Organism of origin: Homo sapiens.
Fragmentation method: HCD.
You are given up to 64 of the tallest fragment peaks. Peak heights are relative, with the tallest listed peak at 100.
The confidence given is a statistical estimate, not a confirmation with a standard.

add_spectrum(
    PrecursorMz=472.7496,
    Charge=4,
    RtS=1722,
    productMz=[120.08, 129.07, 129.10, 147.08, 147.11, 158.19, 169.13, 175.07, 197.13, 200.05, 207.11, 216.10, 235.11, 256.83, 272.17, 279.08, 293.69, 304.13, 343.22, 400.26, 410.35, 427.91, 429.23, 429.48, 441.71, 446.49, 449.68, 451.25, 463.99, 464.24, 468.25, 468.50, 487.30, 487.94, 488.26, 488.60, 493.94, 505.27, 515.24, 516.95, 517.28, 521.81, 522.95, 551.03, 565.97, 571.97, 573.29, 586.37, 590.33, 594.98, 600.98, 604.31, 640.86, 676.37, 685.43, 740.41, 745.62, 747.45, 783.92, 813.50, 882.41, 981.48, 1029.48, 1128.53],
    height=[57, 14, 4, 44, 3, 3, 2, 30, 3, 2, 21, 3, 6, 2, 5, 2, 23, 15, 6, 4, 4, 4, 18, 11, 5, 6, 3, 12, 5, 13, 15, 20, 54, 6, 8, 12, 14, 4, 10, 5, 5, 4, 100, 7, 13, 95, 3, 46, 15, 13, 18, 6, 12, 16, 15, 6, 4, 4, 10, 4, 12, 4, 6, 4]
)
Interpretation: SSFSQATHSAAGAVVSKPR - 0.99
Mods: none
Formula: C80H130N26O27
Precursor error: +5.0 ppm
Share of listed intensity explained: 79%
Order not shown by the fragments: S9-A11, G12-A13, P18-R19
Fragment matches:
| m/z | ion |
|---|---|
| 120.08 | imm F |
| 129.07 | internal-AG |
| 147.08 | a2+ |
| 175.07 | b2+ |
| 207.11 | internal-SF-CO |
| 216.10 | internal-SQ |
| 235.11 | internal-SF |
| 272.17 | y2+ |
| 293.69 | y5++ |
| 304.13 | b3-H2O+ |
| 343.22 | y6++ |
| 400.26 | y3+ |
| 429.23 | y17++++ |
| 429.48 | y17++++ isotope |
| 451.25 | y14+++ |
| 468.25 | prec-H2O++++ |
| 468.50 | prec-H2O++++ isotope |
| 487.30 | y4+ |
| 493.94 | y15+++ |
| 521.81 | y11++ |
| 522.95 | y16+++ |
| 571.97 | y17+++ |
| 586.37 | y5+ |
| 590.33 | y12++ |
| 600.98 | y18+++ |
| 640.86 | y13++ |
| 676.37 | y14++ |
| 685.43 | y6+ |
| 740.41 | y15++ |
| 783.92 | y16++ |
| 813.50 | y8+ |